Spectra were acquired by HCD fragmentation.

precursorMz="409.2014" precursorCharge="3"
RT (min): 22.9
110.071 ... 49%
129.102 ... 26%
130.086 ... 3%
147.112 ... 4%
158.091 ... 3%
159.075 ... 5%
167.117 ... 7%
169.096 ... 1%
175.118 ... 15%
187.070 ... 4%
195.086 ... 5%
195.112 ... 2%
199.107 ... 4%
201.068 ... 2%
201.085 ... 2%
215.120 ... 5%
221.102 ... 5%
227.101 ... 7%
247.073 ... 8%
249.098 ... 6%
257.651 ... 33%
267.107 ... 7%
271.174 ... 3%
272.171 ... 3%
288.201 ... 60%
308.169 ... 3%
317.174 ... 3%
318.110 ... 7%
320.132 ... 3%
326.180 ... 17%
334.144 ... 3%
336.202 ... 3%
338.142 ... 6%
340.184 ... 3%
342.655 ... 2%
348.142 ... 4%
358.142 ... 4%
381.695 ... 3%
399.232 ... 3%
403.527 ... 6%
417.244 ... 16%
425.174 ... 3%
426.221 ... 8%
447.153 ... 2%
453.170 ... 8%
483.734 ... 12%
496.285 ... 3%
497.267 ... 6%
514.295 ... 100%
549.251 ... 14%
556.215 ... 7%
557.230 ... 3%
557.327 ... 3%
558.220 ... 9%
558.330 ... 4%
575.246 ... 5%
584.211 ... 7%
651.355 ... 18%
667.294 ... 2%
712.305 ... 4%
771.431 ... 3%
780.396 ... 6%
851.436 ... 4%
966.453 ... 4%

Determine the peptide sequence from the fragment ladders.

At charge 3+, a precursor m/z of 409.2014 gives a neutral mass of 1224.582 Da.

y-ion series, C-terminus onward, starting at 19.018 (water plus a proton):
y1 175.118: +156.100 = R
y2 288.201: +113.083 = L/I
y3 417.244: +129.043 = E
y4 514.295: +97.051 = P
y5 651.355: +137.060 = H
y6 780.396: +129.041 = E
y7 851.436: +71.040 = A
y8 966.453: +115.017 = D
Remainder from the last y ion to MH+: 259.14 = possibly K + M (order not shown)

b fragments, read from the N-terminus, starting with one proton (1.007):
b 575.246: +574.239 = an unassigned stretch
b 712.305: +137.059 = H

So far the sequence reads (259.14 Da)DAEHPELR, with masses in place of the unread parts. Each L may be isoleucine.

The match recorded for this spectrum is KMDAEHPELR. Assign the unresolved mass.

259.14 Da is KM, whose residues add up to 259.135.
The peptide's calculated mass is 1224.592 Da.

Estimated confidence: 99%
Matched peaks:
110.071,immonium H
158.091,y1-NH3
159.075,internal DA-CO
175.118,y1
187.070,internal DA
199.107,internal PE-CO
201.085,internal AE
227.101,internal PE
247.073,internal MD
249.098,internal EH-H2O
257.651,y4^2+
267.107,internal EH
271.174,y2-NH3
288.201,y2
317.174,y5-H2O^2+
318.110,internal MDA
320.132,internal AEH-H2O
326.180,y5^2+
338.142,internal AEH
340.184,internal PEL
348.142,b6-NH3^2+
358.142,b3-NH3
381.695,y6-H2O^2+
399.232,y3-H2O
403.527,p-NH3^3+
417.244,y3
426.221,y7^2+
447.153,internal MDAE
453.170,internal DAEH
483.734,y8^2+
496.285,y4-H2O
497.267,y4-NH3
514.295,y4
549.251,y9^2+
558.220,b5-NH3
575.246,b5
651.355,y5
712.305,b6
780.396,y6
851.436,y7
966.453,y8